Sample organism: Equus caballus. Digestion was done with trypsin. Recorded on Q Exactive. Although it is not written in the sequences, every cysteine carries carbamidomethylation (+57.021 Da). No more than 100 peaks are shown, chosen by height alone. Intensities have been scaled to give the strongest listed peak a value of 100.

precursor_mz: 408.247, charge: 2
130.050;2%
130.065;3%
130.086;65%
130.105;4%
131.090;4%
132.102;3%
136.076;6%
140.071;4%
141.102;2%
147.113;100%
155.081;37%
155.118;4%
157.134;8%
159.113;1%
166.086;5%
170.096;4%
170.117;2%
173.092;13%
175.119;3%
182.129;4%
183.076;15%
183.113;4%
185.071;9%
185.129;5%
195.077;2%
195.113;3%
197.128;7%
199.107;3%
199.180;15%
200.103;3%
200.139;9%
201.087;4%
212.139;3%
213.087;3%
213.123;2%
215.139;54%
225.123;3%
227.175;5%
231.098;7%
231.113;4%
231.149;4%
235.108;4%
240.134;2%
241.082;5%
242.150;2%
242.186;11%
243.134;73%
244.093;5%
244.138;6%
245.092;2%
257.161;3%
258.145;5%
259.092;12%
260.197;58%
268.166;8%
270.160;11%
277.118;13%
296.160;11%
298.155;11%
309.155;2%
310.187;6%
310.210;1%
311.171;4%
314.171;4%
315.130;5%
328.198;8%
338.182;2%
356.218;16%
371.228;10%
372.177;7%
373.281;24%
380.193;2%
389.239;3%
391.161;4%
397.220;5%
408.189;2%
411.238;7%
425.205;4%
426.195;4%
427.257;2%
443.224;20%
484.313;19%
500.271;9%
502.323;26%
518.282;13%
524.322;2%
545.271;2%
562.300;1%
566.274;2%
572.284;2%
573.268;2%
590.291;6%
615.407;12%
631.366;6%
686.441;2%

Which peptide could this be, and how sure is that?
EALELLK - good; else EALLELK - speculative

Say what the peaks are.
130.09 → y1-NH3
131.09 → y1-NH3 iso1
147.11 → y1
173.09 → a2
183.08 → b2-H2O
201.09 → b2
242.19 → y2-H2O
260.20 → y2
296.16 → b3-H2O
314.17 → b3
356.22 → internal-LEL
373.28 → y3
425.21 → b4-H2O
427.26 → internal-ALEL
484.31 → y4-H2O
502.32 → y4
615.41 → y5
686.44 → y6

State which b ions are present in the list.
b2 and b3.